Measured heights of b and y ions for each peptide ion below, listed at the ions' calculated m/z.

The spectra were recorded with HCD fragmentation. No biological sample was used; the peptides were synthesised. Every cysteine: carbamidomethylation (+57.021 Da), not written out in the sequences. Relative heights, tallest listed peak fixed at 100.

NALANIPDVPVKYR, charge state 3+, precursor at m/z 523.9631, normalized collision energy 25
175.119	1	y(1)
186.087	49	b(2)
299.171	56	b(3)
331.703	7	y(5)(2+)
338.182	1	y(2)
370.208	7	b(4)
381.237	17	y(6)(2+)
438.751	1	y(7)(2+)
466.277	1	y(3)
484.251	2	b(5)
487.277	82	y(8)(2+)
543.819	17	y(9)(2+)
565.346	1	y(4)
597.336	4	b(6)
600.840	31	y(10)(2+)
636.359	100	y(11)(2+)
662.398	15	y(5)
692.901	65	y(12)(2+)
698.385	1	b(13)(2+)
728.420	4	y(13)(2+)
761.467	6	y(6)
809.415	1	b(8)
876.494	2	y(7)
908.484	1	b(9)
973.547	49	y(8)
1086.631	1	y(9)
1200.674	1	y(10)

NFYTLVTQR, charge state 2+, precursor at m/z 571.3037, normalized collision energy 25
175.119	4	y(1)
262.119	41	b(2)
303.178	4	y(2)
308.692	1	y(5)(2+)
404.225	22	y(3)
425.182	30	b(3)
440.748	4	y(7)(2+)
503.294	35	y(4)
514.282	2	y(8)(2+)
526.230	7	b(4)
616.378	34	y(5)
639.314	2	b(5)
717.425	71	y(6)
738.382	2	b(6)
880.489	100	y(7)
1027.557	1	y(8)

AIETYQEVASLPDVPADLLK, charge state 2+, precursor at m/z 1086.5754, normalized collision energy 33
147.113	5	y(1)
185.128	15	b(2)
260.197	6	y(2)
314.171	8	b(3)
373.281	8	y(3)
415.219	10	b(4)
488.308	7	y(4)
559.345	2	y(5)
578.282	6	b(5)
656.398	90	y(6)
706.341	6	b(6)
755.466	26	y(7)
835.383	15	b(7)
870.493	3	y(8)
934.452	7	b(8)
967.546	100	y(9)
1005.489	5	b(9)
1080.630	16	y(10)
1092.521	5	b(10)
1167.662	24	y(11)
1238.699	34	y(12)
1337.767	11	y(13)
1466.810	7	y(14)
1594.869	2	y(15)

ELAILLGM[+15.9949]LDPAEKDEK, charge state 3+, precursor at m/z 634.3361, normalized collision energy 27
147.113	5	y(1)
243.134	15	b(2)
276.155	9	y(2)
314.171	10	b(3)
408.709	8	y(7)(2+)
427.255	2	b(4)
519.277	1	y(4)
540.339	2	b(5)
596.282	6	y(10)(2+)
624.792	52	y(11)(2+)
681.334	64	y(12)(2+)
737.877	100	y(13)(2+)
794.419	25	y(14)(2+)
816.410	30	y(7)
829.937	54	y(15)(2+)
931.437	7	y(8)
1044.521	4	y(9)
1248.578	8	y(11)

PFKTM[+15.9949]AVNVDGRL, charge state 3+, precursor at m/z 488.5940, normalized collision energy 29
132.102	2	y(1)
230.629	1	y(4)(2+)
245.128	10	b(2)
280.164	6	y(5)(2+)
288.203	1	y(2)
311.157	4	b(5)(2+)
337.185	4	y(6)(2+)
345.224	71	y(3)
346.675	41	b(6)(2+)
373.223	8	b(3)
386.719	2	y(7)(2+)
396.210	30	b(7)(2+)
453.231	19	b(8)(2+)
460.251	88	y(4)
474.271	3	b(4)
495.755	1	y(9)(2+)
502.765	3	b(9)(2+)
546.279	1	y(10)(2+)
559.320	43	y(5)
560.279	8	b(10)(2+)
610.327	12	y(11)(2+)
621.307	3	b(5)
666.840	1	b(12)(2+)
673.363	100	y(6)
683.861	22	y(12)(2+)
692.344	11	b(6)
772.431	7	y(7)
791.412	5	b(7)
843.468	4	y(8)
905.455	4	b(8)
990.504	1	y(9)
1091.551	3	y(10)

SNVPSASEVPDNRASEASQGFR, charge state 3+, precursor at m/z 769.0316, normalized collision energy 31
175.119	3	y(1)
202.082	45	b(2)
301.151	7	b(3)
398.203	2	b(4)
611.800	19	y(11)(2+)
669.313	25	y(12)(2+)
717.840	23	y(13)(2+)
767.374	11	y(14)(2+)
831.895	5	y(15)(2+)
875.411	17	y(16)(2+)
910.930	17	y(17)(2+)
952.448	1	y(9)
954.446	25	y(18)(2+)
1002.972	100	y(19)(2+)
1052.506	3	y(20)(2+)
1222.592	1	y(11)

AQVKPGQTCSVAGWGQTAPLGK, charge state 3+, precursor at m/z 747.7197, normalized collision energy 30
147.113	5	y(1)
159.113	2	y(3)(2+)
200.103	51	b(2)
204.134	24	y(2)
299.171	22	b(3)
317.218	5	y(3)
355.203	1	b(7)(2+)
357.711	1	y(7)(2+)
386.222	1	y(8)(2+)
405.727	4	b(8)(2+)
414.271	100	y(4)
427.266	3	b(4)
479.261	6	y(9)(2+)
485.308	19	y(5)
485.742	2	b(9)(2+)
507.772	2	y(10)(2+)
529.258	6	b(10)(2+)
543.291	3	y(11)(2+)
578.793	2	b(11)(2+)
586.356	20	y(6)
614.311	1	b(12)(2+)
642.822	2	b(13)(2+)
709.399	7	b(7)
714.414	7	y(7)
716.356	1	y(14)(2+)
735.862	2	b(14)(2+)
764.372	2	b(15)(2+)
771.436	50	y(8)
810.447	5	b(8)
859.420	3	y(17)(2+)
907.946	4	y(18)(2+)
957.515	14	y(9)
970.477	3	b(9)
971.994	3	y(19)(2+)
1014.537	42	y(10)
1021.528	3	y(20)(2+)
1057.510	8	b(10)
1085.557	33	y(21)(2+)
1085.574	33	y(11)
1156.578	7	b(11)
1184.642	4	y(12)
1227.615	5	b(12)
1271.674	4	y(13)
1284.636	8	b(13)
1470.716	1	b(14)

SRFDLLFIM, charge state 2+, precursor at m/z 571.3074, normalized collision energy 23
150.058	21	y(1)
263.142	28	y(2)
366.706	2	b(6)(2+)
410.211	4	y(3)
440.240	22	b(7)(2+)
496.782	9	b(8)(2+)
523.295	1	y(4)
619.320	3	b(5)
732.404	27	b(6)
879.472	100	b(7)
992.556	30	b(8)

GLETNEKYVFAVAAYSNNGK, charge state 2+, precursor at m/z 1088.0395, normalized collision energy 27
171.113	6	b(2)
318.177	14	y(3)
432.220	17	y(4)
519.252	67	y(5)
644.289	33	b(6)
682.315	57	y(6)
711.867	10	b(13)(2+)
753.353	37	y(7)
772.384	22	b(7)
824.390	100	y(8)
887.942	20	y(16)(2+)
923.458	45	y(9)
935.447	64	b(8)
938.465	46	y(17)(2+)
994.495	63	y(10)
1002.987	24	y(18)(2+)
1034.515	62	b(9)
1059.529	38	y(19)(2+)
1141.564	82	y(11)
1181.584	38	b(10)
1240.632	63	y(12)
1252.621	27	b(11)
1351.689	57	b(12)
1403.695	75	y(13)
1422.726	25	b(13)
1493.763	24	b(14)
1531.790	28	y(14)
1656.827	27	b(15)

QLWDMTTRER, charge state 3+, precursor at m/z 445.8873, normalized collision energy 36
175.119	62	y(1)
281.159	3	y(4)(2+)
304.162	12	y(2)
331.683	10	y(5)(2+)
397.203	100	y(6)(2+)
454.716	68	y(7)(2+)
547.756	57	y(8)(2+)
604.298	6	y(9)(2+)
793.398	5	y(6)

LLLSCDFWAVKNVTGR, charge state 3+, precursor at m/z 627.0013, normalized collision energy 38
175.119	31	y(1)
227.175	92	b(2)
232.140	10	y(2)
333.188	22	y(3)
337.701	5	y(6)(2+)
340.259	3	b(3)
422.754	6	y(8)(2+)
432.257	14	y(4)
515.793	15	y(9)(2+)
546.299	51	y(5)
589.327	25	y(10)(2+)
646.841	13	y(11)(2+)
674.394	65	y(6)
726.856	21	y(12)(2+)
770.372	38	y(13)(2+)
773.463	58	y(7)
826.914	12	y(14)(2+)
844.500	100	y(8)
883.456	4	y(15)(2+)
1030.579	64	y(9)
1177.648	15	y(10)
1292.675	14	y(11)
1452.705	3	y(12)

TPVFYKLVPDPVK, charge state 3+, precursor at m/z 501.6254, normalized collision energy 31
147.113	24	y(1)
199.108	18	b(2)
246.181	5	y(2)
278.160	24	y(5)(2+)
298.176	11	b(3)
327.695	3	y(6)(2+)
343.234	100	y(3)
368.705	1	b(6)(2+)
384.237	1	y(7)(2+)
425.247	7	b(7)(2+)
445.245	9	b(4)
448.284	5	y(8)(2+)
458.261	7	y(4)
474.781	7	b(8)(2+)
523.308	1	b(9)(2+)
529.816	5	y(9)(2+)
555.314	90	y(5)
580.821	4	b(10)(2+)
603.350	17	y(10)(2+)
608.308	5	b(5)
629.348	1	b(11)(2+)
652.884	15	y(11)(2+)
654.382	15	y(6)
701.411	12	y(12)(2+)
736.403	5	b(6)
767.466	11	y(7)
849.487	8	b(7)
895.561	3	y(8)
948.555	3	b(8)
1058.625	2	y(9)
1160.635	1	b(10)
1205.693	1	y(10)

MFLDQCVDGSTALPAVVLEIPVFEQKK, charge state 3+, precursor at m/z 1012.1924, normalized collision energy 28
147.113	6	y(1)
275.208	3	y(2)
279.116	35	b(2)
392.200	7	b(3)
403.266	4	y(3)
438.253	3	y(7)(2+)
494.795	3	y(8)(2+)
507.227	9	b(4)
532.309	7	y(4)
615.858	6	y(10)(2+)
635.286	7	b(5)
665.392	3	y(11)(2+)
679.377	12	y(5)
795.316	4	b(6)
798.972	20	y(14)(2+)
855.514	2	y(15)(2+)
875.499	100	y(7)
891.032	3	y(16)(2+)
894.385	7	b(7)
988.583	22	y(8)
1009.412	5	b(8)
1071.096	8	y(20)(2+)
1117.625	28	y(9)
1120.630	3	y(21)(2+)
1200.646	6	y(22)(2+)
1230.709	31	y(10)
1322.189	3	y(24)(2+)
1325.550	8	b(12)
1329.778	22	y(11)
1428.846	6	y(12)
1438.634	11	b(13)
1499.883	6	y(13)
1596.936	30	y(14)

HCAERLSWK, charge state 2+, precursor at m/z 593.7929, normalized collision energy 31
147.113	32	y(1)
298.097	46	b(2)
333.192	10	y(2)
420.224	3	y(3)
427.701	6	b(7)(2+)
520.740	16	b(8)(2+)
525.263	19	y(8)(2+)
689.409	4	y(5)
818.452	5	y(6)
854.394	11	b(7)
889.489	69	y(7)
1040.473	5	b(8)
1049.520	100	y(8)